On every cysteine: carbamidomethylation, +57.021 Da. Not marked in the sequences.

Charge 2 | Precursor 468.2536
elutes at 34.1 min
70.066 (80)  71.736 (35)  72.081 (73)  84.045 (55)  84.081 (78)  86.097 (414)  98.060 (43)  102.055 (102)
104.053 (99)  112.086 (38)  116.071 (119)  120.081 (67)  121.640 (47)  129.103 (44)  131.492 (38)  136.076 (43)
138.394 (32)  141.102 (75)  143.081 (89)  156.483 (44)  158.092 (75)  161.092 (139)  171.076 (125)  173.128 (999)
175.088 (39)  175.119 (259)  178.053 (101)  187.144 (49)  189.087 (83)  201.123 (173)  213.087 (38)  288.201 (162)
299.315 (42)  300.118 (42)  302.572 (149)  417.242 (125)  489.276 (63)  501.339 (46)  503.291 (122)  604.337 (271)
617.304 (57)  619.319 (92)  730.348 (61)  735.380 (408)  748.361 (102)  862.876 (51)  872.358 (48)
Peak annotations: {"175.119": "y1 +R", "503.291": "y4 +NLT", "604.337": "y5 +T", "735.380": "y6 +M", "201.123": "b2 +SI", "158.092": "y1-NH3", "173.128": "a2", "86.097": "immonium L/I", "104.053": "immonium M", "112.086": "immonium R-NH3"}
Hits:
- SIMTNLTR (prob. 95%)
Modified residues: none | Monoisotopic mass: 934.4906 Da | Precursor error: +2.2 ppm | Share of listed intensity explained: 52% | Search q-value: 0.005 | Source protein: Glutamate decarboxylase (ASPBRDRAFT_46120, A0A1L9UAY6) | Organism: Aspergillus brasiliensis | Measured neutral mass: 934.493 Da

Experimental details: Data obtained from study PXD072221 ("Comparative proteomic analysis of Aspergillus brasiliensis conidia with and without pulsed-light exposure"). Taxonomy: Aspergillus brasiliensis CBS 101740. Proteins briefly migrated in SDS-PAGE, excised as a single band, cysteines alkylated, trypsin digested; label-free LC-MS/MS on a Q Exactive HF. Experimental condition: strain: CBS 101740; material: conidia; treatment: untreated control; dose: 0 J/cm2. Digestion of the proteins employed trypsin. MS/MS acquired on Q Exactive HF.